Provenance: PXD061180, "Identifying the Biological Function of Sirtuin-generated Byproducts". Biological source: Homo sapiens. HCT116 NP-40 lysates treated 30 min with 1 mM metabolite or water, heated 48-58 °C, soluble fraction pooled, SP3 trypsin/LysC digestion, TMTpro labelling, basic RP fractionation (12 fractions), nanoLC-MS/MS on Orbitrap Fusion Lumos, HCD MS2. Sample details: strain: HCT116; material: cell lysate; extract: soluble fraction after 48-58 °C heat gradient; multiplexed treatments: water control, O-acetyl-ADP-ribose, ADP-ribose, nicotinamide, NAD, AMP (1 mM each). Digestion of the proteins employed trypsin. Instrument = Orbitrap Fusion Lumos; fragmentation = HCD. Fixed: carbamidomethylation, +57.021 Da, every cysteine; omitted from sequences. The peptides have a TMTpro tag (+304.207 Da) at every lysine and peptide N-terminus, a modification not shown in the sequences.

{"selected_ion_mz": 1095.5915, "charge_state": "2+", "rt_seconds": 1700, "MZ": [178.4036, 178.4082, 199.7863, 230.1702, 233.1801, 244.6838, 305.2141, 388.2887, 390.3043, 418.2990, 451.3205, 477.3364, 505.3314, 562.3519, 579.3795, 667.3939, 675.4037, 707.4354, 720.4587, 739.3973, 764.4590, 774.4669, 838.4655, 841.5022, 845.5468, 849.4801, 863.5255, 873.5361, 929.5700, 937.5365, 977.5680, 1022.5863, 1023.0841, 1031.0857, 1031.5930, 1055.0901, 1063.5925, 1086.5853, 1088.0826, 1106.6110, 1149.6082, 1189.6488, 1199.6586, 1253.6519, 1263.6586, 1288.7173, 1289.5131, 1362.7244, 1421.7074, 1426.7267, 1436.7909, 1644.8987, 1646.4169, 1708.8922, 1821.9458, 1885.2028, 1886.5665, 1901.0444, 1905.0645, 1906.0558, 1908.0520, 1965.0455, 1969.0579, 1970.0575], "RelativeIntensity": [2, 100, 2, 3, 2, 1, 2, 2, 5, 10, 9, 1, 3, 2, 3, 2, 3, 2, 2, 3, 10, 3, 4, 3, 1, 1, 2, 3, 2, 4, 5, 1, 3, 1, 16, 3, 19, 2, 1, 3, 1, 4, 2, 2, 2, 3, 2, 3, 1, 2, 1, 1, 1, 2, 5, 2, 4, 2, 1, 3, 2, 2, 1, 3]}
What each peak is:
451.3205	y1+
579.3795	y2+
707.4354	y3+
764.4590	y4+
863.5255	y5+
977.5680	y6+
1106.6110	y7+
1253.6519	y8+
418.2990	b1+
505.3314	b2+
739.3973	b4+
838.4655	b5+
937.5365	b6+
1426.7267	b10+
562.3519	y2-NH3+
1189.6488	y8-CH4SO+
1288.7173	y9-CH4SO+
1708.8922	y13-CH4SO+
675.4037	b4-CH4SO+
774.4669	b5-CH4SO+
873.5361	b6-CH4SO+
1149.6082	b8-CH4SO+
1263.6586	b9-CH4SO+
1362.7244	b10-CH4SO+
390.3043	a1+
477.3364	a2+
1063.5925	precursor-CH4SO++
1086.5853	precursor-H2O++
305.2141	tag ion
Candidates, best first:
#1 ISSM(+15.99)VVM(+15.99)ENVGQQK | 99%
Chemical formula: C80[13C]14H162N20[15N]4O30S2
Monoisotopic mass: 2189.1681 Da
Mass error: +0.1 ppm
Explained intensity: 39%
Cleavages seen: 12 of 13
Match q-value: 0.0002
Species: Homo sapiens
Precursor neutral mass: 2189.168 Da
Stretches of unproven order: S3-M4